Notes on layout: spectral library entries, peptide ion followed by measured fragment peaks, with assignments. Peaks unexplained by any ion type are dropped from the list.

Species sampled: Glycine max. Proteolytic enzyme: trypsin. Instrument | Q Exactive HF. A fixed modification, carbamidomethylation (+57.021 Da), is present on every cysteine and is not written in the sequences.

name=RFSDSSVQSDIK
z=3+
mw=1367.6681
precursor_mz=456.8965
"M/Z","I(rel)","assignment"
"101.071","351","imm Q"
"120.081","837","imm F"
"129.102","1000","y1-H2O"
"130.086","523","y1-NH3"
"147.113","902","y1"
"260.197","826","y2"
"304.177","88","b2"
"313.114","188","int(QSD-H2O)"
"331.123","276","int(QSD)"
"375.224","84","y3"
"391.205","131","b3"
"444.206","88","int(QSDI)"
"462.254","292","y4"
"489.211","74","b4-NH3"
"506.236","897","b4"
"572.302","215","y5-H2O"
"573.288","461","y5-NH3"
"575.255","295","b5-H2O"
"590.314","460","y5"
"593.267","320","b5"
"652.304","405","a6"
"662.288","709","b6-H2O"
"680.297","788","b6"
"689.380","132","y6"
"751.374","190","a7"
"779.360","75","b7"
ID confidence: 99%

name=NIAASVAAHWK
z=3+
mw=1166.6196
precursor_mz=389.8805
"M/Z","I(rel)","assignment"
"84.081","186","imm K-NH3"
"86.097","1000","imm L/I"
"87.056","128","a1"
"110.072","351","imm H"
"129.102","76","y1-H2O"
"130.086","59","y1-NH3"
"147.113","86","y1"
"159.091","74","imm W"
"200.139","994","a2"
"212.103","110","int(AAS-H2O)"
"228.134","125","b2"
"230.114","86","int(AAS)"
"240.134","99","int(ASV-H2O)"
"258.145","33","int(ASV)"
"271.175","54","a3"
"280.140","217","int(AAH)"
"298.155","28","y5-NH3²⁺"
"299.171","33","b3"
"306.665","35","y5²⁺"
"316.165","35","y2-NH3"
"329.181","38","int(AASV)"
"333.192","222","y2"
"379.208","41","int(VAAH)"
"395.181","58","int(AHW)"
"399.715","68","y7²⁺"
"470.251","178","y3"
"541.287","155","y4"
"612.325","373","y5"
"711.390","75","y6"
"798.423","158","y7"
ID confidence: 99%

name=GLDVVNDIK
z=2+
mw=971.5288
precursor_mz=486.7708
"M/Z","I(rel)","assignment"
"72.082","267","imm V"
"84.081","89","imm K-NH3"
"86.097","903","imm L/I"
"87.056","36","imm N"
"88.040","68","imm D"
"129.102","140","y1-H2O"
"130.086","61","y1-NH3"
"143.118","1000","a2"
"147.113","173","y1"
"171.113","287","b2"
"187.108","147","int(DV-CO)"
"199.144","27","int(VV)"
"201.124","48","int(LD-CO)"
"214.119","30","int(VN)"
"215.103","101","int(DV)"
"229.118","30","int(LD)"
"230.076","47","int(ND)"
"260.197","146","y2"
"286.140","189","b3"
"314.169","51","int(DVV)"
"329.146","140","int(VND)"
"343.160","12","int(NDI)"
"357.213","27","y3-H2O"
"375.224","40","y3"
"385.206","14","b4"
"428.211","28","int(DVVN)"
"472.242","11","y4-NH3"
"489.267","90","y4"
"588.333","150","y5"
"687.398","60","y6"
"802.427","110","y7"
ID confidence: 99%

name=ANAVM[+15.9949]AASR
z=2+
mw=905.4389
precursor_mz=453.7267
"M/Z","I(rel)","assignment"
"72.082","303","imm V"
"87.056","126","imm N"
"112.087","35","imm R-NH3"
"158.092","222","a2"
"169.060","240","b2-NH3"
"175.119","355","y1"
"186.087","1000","b2"
"240.098","116","b3-NH3"
"245.124","49","y2-NH3"
"257.124","451","b3"
"262.151","120","y2"
"285.158","40","int(NAV)"
"333.188","139","y3"
"404.224","374","y4"
"487.260","651","y5-CH4SO"
"551.260","533","y5"
"586.332","307","y6-CH4SO"
"650.323","195","y6"
"657.371","290","y7-CH4SO"
ID confidence: 99%

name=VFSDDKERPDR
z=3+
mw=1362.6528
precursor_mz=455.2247
"M/Z","I(rel)","assignment"
"102.055","147","imm E"
"112.087","58","imm R-NH3"
"120.081","1000","imm F"
"158.093","75","y1-NH3"
"175.119","647","y1"
"219.149","368","a2"
"247.144","29","b2"
"369.186","23","y3-H2O"
"387.198","88","y3"
"392.211","31","y6-NH3²⁺"
"400.721","264","y6²⁺"
"449.721","77","y7-NH3²⁺"
"458.235","274","y7²⁺"
"515.748","82","y8²⁺"
"550.259","31","y9-H2O²⁺"
"550.751","72","y9-NH3²⁺"
"559.265","612","y9²⁺"
"623.791","90","y10-H2O²⁺"
"632.798","415","y10²⁺"
"655.316","26","y5-NH3"
ID confidence: 99%

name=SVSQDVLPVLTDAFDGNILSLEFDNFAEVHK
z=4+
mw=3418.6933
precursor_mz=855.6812
"M/Z","I(rel)","assignment"
"237.134","100","int(VH)"
"243.133","66","int(LE)"
"244.091","75","int(QD)"
"266.160","336","y2-H2O"
"284.170","519","y2"
"287.098","443","int(DGN)"
"288.118","241","int(TDA)"
"310.214","360","int(VLP)"
"312.153","81","int(LTD-H2O)"
"315.168","58","int(VSQ)"
"328.187","106","int(DVL)"
"330.166","111","int(LTD)"
"331.124","722","int(SQD)"
"343.160","83","int(QDV)"
"365.230","65","y3-H2O"
"383.239","245","y3"
"384.188","69","b4-H2O"
"400.184","272","int(DGNI)"
"402.198","216","b4"
"411.261","112","int(PVLT)"
"413.717","57","y7-H2O²⁺"
"430.191","427","int(VSQD)"
"434.167","91","int(FDGN)"
"499.214","402","b5-H2O"
"512.283","284","y4"
"517.226","199","b5"
"526.285","296","int(PVLTD)"
"583.320","406","y5"
"597.323","180","int(PVLTDA)"
"598.278","435","b6-H2O"
"616.290","403","b6"
"618.287","196","y10²⁺"
"711.368","486","b7-H2O"
"713.353","106","y6-NH3"
"729.376","477","b7"
"826.431","278","b8"
"844.429","547","y7"
"925.497","404","b9"
"959.453","344","y8"
"974.477","77","y17²⁺"
"1106.517","701","y9"
"1235.565","898","y10"
"1348.643","483","y11"
"1435.688","1000","y12"
"1530.772","166","y13-H2O"
"1531.745","85","y13-NH3"
"1548.759","790","y13"
"1661.835","86","y14"
ID confidence: 99%